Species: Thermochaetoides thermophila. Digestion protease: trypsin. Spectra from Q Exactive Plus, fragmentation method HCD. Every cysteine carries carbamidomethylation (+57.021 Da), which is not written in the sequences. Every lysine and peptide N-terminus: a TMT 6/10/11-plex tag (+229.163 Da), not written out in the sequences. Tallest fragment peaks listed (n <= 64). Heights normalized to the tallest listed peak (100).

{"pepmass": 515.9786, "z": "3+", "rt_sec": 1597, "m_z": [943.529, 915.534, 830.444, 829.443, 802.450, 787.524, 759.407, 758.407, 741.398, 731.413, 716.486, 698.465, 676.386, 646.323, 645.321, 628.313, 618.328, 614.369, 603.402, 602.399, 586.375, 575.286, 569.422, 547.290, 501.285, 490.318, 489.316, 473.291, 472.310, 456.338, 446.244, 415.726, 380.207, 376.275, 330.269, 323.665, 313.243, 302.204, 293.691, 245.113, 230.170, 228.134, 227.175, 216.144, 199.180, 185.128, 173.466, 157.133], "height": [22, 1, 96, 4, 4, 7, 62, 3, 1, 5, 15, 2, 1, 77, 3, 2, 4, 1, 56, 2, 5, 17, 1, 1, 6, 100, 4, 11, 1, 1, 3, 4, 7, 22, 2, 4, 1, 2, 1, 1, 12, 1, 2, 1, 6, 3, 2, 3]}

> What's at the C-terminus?
Lysine, symbol K.

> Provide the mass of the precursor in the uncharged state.
Take the m/z, subtract 1.00728, multiply what remains by 3, and you get 1544.914 Da.

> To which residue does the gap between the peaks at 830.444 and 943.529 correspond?
The distance between the peaks is 113.085, which fits the residue mass of leucine or isoleucine (L/I), 113.084.

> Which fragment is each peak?
int. AL-28 (157.133), int. AL (185.128), int. LL-28 (199.180), int. LL (227.175), int. LN (228.134), whole tag (230.170), y_3-17^2 (293.691), y_3^2 (302.204), y_1 (376.275), b_2 (446.244), y_2-18 (472.310), y_2-17 (473.291), y_2 (490.318), a_3 (547.290), b_3 (575.286), y_3-17 (586.375), y_3 (603.402), a_4 (618.328), b_4-18 (628.313), b_4 (646.323), y_4 (716.486), a_5 (731.413), b_5-18 (741.398), b_5 (759.407), y_5 (787.524), a_6 (802.450), b_6 (830.444), a_7 (915.534), b_7 (943.529)

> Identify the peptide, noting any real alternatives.
SEEALALLNK
Match confidence: 0.99